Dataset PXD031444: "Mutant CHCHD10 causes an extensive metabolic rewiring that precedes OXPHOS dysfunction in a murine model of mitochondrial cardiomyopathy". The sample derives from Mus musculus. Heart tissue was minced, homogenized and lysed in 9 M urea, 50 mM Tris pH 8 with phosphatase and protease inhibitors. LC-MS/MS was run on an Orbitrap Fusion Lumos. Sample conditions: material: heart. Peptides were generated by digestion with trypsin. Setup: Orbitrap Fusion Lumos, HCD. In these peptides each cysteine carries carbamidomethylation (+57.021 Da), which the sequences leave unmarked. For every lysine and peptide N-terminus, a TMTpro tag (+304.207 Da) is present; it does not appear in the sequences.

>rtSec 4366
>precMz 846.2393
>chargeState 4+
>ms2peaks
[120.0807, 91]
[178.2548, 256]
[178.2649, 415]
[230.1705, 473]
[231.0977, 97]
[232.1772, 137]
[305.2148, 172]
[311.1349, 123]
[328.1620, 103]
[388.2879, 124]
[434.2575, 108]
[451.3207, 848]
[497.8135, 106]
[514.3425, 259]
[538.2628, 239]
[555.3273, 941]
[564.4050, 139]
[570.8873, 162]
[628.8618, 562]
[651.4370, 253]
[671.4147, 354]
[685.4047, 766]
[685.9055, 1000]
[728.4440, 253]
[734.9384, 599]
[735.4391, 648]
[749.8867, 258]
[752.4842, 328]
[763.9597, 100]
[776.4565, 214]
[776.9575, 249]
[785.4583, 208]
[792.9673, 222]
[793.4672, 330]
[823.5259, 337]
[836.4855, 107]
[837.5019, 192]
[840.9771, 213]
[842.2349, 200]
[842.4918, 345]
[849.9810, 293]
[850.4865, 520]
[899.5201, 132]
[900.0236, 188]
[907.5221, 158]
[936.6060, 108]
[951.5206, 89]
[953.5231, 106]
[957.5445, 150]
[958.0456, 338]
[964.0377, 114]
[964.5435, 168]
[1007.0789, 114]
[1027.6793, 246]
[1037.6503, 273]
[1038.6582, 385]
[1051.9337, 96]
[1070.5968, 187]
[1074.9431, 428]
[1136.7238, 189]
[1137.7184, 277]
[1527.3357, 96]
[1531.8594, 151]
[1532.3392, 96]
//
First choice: EKGADFLVTEVENGGSLGSKK
Est. probability: 0.99
Could also be: -
Elemental formula: C125[13C]28H253N29[15N]8O46
Theoretical neutral mass: 3380.9298 Da
Error: -0.5 ppm
Matched intensity: 61%
Backbone bonds with an ion: 13 of 20
Species: Mus musculus
Annotated peaks: {"immonium F": 120.0807, "internal-TE": 231.0977, "whole tag": 305.2148, "b_1": 434.2575, "y_1": 451.3207, "b_4^2": 497.8135, "y_4^2": 514.3425, "b_5^2": 555.3273, "y_5^2": 570.8873, "b_6^2": 628.8618, "b_7^2": 685.4047, "b_7^2 iso1": 685.9055, "y_9^2": 728.4440, "b_8^2": 734.9384, "b_8^2 iso1": 735.4391, "b_9-H2O^2": 776.4565, "b_9-H2O^2 iso1": 776.9575, "b_9^2": 785.4583, "y_10^2": 792.9673, "y_10^2 iso1": 793.4672, "b_10-H2O^2": 840.9771, "y_11^2": 842.4918, "b_10^2": 849.9810, "b_10^2 iso1": 850.4865, "b_11^2": 899.5201, "b_11^2 iso1": 900.0236, "y_13^2": 957.5445, "y_13^2 iso1": 958.0456, "b_12^2": 964.0377, "b_12^2 iso1": 964.5435, "y_14^2": 1007.0789, "y_4": 1027.6793}